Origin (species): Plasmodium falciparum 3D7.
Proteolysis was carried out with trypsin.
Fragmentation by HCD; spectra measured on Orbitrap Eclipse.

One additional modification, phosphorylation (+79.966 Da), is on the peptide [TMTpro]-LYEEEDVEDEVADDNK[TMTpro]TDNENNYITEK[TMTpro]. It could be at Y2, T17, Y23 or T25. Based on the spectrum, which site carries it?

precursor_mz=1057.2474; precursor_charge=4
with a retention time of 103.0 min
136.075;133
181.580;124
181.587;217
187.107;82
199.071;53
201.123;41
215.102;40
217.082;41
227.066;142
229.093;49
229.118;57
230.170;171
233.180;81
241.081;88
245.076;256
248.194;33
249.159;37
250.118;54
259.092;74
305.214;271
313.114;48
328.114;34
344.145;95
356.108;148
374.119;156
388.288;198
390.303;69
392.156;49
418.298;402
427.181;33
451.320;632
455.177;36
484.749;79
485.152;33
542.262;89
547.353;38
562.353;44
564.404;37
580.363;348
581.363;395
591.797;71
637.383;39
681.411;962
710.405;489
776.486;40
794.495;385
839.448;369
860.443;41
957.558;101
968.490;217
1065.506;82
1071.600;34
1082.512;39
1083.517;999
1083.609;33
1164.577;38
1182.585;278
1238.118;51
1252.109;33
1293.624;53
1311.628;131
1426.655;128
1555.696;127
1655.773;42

It is on T17, making the peptide [TMTpro]-LYEEEDVEDEVADDNK[TMTpro]T[Phospho]DNENNYITEK[TMTpro]. On the basis of y5 at 957.558 and y6 at 1071.600, the site that fits is T17, not Y23. y3 at 681.411, y4 at 794.495 and y5 at 957.558 can be explained by T17 but not by T25. Localization to T17 is in line with b2 at 581.363, b3 at 710.405 and b6 at 1083.517; localization to Y2 is not.

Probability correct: 99%
What each peak is: b6 (1083.52) | y3 (681.41) | y1 (451.32) | b3 (710.41) | b1 (418.30) | b2 (581.36) | y4 (794.50) | b4 (839.45) | y2 (580.36) | b7 (1182.59) | intact tag (305.21) | int(ED) (245.08) | b5 (968.49) | int(EED) (374.12) | int(EED-H2O) (356.11) | int(ED-H2O) (227.07) | Imm-Y (136.08) | b8 (1311.63) | b9 (1426.66) | b10 (1555.70) | y5 (957.56) | int(EDV) (344.15) | int(EE-H2O) (241.08) | int(DV-CO) (187.11) | b6-H2O (1065.51) | int(EE) (259.09) | a1 (390.30) | int(VE) (229.12) | b8-H2O (1293.62) | int(NNY) (392.16) | int(NN) (229.09) | y2-H2O (562.35) | int(ED-CO) (217.08) | int(VE-CO) (201.12) | y4-H2O (776.49) | int(DV) (215.10) | int(NK[TMTpro]) (547.35) | b7-H2O (1164.58) | y6 (1071.60)